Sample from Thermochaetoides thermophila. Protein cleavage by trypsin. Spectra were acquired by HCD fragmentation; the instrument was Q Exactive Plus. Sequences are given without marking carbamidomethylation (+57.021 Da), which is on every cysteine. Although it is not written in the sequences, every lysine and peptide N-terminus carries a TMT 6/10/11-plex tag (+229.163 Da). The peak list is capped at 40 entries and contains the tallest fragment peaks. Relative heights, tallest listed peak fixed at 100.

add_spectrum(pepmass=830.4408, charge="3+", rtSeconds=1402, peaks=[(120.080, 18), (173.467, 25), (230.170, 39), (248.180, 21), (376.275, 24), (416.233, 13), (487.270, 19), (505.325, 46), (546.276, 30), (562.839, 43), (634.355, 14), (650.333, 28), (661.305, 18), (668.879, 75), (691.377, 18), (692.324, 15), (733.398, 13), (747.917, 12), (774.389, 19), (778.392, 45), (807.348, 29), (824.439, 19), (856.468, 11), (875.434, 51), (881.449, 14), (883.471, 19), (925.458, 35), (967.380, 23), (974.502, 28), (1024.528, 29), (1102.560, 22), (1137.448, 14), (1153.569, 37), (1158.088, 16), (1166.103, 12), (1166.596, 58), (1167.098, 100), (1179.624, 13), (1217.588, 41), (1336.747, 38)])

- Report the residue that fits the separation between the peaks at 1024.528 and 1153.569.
  The gap amounts to 129.041; the matching residue is glutamate (E) at residue mass 129.043.

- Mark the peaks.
  120.08: Imm-F
230.17: whole tag
376.28: y1
416.23: b2
487.27: b3
505.33: y4²⁺
562.84: y5²⁺
650.33: b4
668.88: y7²⁺
733.40: y8²⁺
778.39: b5
824.44: precursor-H2O³⁺
856.47: y10²⁺
925.46: b6
1024.53: b7
1153.57: b8
1336.75: y7

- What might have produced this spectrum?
  GEAYQFVEPDDEFKK (confidence 99%)

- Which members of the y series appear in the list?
  y1, y4, y5, y7, y8 and y10.

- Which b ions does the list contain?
  b2, b3, b4, b5, b6, b7 and b8.

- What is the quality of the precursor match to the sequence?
  Compared with the calculated m/z (830.4438), the error amounts to -3.6 ppm.

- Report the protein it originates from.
  Cholesterol oxidase (CTHT_0027980, G0S7F7, Chaetomium thermophilum), residues 1341 to 1355.